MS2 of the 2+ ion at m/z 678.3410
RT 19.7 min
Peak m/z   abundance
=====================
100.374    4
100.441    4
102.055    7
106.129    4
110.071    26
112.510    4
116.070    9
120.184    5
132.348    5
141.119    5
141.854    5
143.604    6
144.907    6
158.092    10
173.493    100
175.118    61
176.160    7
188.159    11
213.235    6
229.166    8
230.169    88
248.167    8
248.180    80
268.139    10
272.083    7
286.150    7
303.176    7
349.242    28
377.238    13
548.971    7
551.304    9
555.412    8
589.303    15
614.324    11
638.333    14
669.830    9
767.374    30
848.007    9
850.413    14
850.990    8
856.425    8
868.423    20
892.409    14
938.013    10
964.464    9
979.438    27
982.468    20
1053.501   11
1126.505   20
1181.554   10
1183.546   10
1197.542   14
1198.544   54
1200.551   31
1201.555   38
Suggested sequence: [TMT6plex]-FSSSETNAQR (prob. 99%)
Modifications: a TMT 6/10/11-plex tag on the N-terminus
Calculated monoisotopic mass: 1354.6680 Da
Intensity explained: 44%
Bonds covered: 9 of 9
Precursor neutral mass: 1354.667 Da
Residues the ladder does not order: none
Explained peaks: intact tag at 230.17; y1 at 175.12; b5 at 767.37; a1 at 349.24; y9 at 979.44; b7 at 982.47; b6 at 868.42; y5 at 589.30; b4 at 638.33; y8 at 892.41; b6-H2O at 850.41; b1 at 377.24; b8 at 1053.50; y1-NH3 at 158.09; b9 at 1181.55; precursor-NH3++ at 669.83; b3 at 551.30; b7-H2O at 964.46; y2-NH3 at 286.15; y2 at 303.18; imm(E) at 102.06

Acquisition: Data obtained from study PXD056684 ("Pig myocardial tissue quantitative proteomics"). The sample was taken from Sus scrofa domesticus. The sample was digested using trypsin. Spectra from Orbitrap Fusion, fragmentation method HCD.